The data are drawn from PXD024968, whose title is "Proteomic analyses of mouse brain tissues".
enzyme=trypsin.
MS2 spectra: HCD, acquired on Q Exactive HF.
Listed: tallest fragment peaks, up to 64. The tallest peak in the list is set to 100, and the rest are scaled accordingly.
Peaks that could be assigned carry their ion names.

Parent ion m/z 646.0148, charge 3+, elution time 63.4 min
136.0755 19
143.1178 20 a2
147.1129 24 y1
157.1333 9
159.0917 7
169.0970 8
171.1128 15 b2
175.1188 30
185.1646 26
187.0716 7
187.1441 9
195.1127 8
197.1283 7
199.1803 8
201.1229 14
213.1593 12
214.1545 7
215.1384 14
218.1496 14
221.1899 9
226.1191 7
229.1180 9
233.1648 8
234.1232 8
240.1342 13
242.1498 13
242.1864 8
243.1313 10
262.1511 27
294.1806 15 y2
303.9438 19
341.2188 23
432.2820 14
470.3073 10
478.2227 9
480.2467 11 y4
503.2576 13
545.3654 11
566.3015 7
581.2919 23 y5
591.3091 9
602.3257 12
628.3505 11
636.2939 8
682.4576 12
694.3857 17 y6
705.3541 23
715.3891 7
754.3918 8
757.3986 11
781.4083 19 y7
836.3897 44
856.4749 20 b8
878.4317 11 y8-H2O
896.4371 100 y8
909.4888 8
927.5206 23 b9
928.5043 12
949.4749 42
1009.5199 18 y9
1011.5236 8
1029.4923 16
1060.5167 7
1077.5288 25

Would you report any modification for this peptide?
Reportable modification: yes; deamidation on N11.

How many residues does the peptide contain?
Length: 18 residues.

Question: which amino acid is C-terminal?
Residue: lysine (K).

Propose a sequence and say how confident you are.
AVEKLSVEALN[Deamidated]SLTGEFK (confident)

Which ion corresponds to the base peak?
The m/z 896.4371 peak is y8, meaning the last 8 residues (NSLTGEFK), charge 1+.

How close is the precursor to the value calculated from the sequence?
Computed m/z 646.0140, giving +1.3 ppm error.

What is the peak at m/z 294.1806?
Ion: y2. m/z: 294.1806. Corresponds to the last 2 residues (FK), charge 1+.